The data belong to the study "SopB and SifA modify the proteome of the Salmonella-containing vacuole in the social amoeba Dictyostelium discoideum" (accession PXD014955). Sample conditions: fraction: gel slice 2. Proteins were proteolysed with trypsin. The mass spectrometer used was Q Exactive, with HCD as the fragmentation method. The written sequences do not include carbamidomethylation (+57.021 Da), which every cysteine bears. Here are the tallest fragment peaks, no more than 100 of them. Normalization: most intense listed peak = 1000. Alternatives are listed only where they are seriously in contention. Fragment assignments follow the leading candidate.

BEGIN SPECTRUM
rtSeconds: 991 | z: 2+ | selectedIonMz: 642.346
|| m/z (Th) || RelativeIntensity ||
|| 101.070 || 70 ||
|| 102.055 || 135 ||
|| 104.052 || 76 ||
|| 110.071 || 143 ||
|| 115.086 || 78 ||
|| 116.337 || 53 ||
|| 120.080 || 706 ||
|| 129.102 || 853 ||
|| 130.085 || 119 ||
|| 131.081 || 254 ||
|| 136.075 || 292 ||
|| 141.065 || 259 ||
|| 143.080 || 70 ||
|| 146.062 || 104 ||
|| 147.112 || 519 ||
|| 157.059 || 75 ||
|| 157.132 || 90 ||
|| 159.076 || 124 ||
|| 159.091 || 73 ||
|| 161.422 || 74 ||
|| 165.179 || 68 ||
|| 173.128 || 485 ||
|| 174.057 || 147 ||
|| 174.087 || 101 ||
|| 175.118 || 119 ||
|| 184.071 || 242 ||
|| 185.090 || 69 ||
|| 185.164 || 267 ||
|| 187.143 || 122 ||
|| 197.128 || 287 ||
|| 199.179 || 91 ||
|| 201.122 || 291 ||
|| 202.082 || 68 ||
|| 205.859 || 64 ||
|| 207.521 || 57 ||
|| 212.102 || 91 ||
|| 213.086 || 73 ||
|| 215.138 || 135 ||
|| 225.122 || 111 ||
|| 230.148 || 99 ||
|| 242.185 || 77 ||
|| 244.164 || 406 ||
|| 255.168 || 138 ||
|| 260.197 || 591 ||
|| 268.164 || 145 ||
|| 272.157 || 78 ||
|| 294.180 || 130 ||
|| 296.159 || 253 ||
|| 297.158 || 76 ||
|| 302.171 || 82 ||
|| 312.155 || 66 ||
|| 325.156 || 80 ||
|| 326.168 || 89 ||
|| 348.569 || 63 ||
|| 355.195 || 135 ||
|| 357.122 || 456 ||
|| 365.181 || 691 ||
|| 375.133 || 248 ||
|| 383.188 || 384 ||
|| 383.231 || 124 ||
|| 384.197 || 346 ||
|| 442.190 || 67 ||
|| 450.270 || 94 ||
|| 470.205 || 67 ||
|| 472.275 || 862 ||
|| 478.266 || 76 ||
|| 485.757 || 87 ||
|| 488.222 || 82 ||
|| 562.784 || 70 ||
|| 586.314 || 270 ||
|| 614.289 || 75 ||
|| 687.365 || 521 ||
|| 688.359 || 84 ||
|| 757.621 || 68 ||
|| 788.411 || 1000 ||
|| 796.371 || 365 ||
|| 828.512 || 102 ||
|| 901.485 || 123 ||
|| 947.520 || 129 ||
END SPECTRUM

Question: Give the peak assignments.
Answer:
m/z 101.070: immonium Q
m/z 129.102: y1-18
m/z 130.085: y1-17
m/z 147.112: y1
m/z 197.128: a2
m/z 225.122: b2
m/z 242.185: y2-18
m/z 260.197: y2
m/z 268.164: a3
m/z 272.157: internal LAS
m/z 296.159: b3
m/z 302.171: internal SLT
m/z 326.168: internal PDI
m/z 355.195: a4
m/z 365.181: b4-18
m/z 383.188: b4
m/z 472.275: y4
m/z 478.266: b5-18
m/z 485.757: y9-18^2
m/z 586.314: y5
m/z 687.365: y6
m/z 788.411: y7
m/z 901.485: y8

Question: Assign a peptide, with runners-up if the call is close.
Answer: [Gln->pyro-Glu]-QLASLTTNPDIK
Reliability: very high, 99%

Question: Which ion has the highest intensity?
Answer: The signal at m/z 788.411 is annotated y7: the last 7 residues (TTNPDIK), charge 1+.

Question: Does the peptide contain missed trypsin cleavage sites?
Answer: None.

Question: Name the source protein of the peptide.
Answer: Talin-B (talB, Q54K81, Dictyostelium discoideum), residues 1682 to 1693.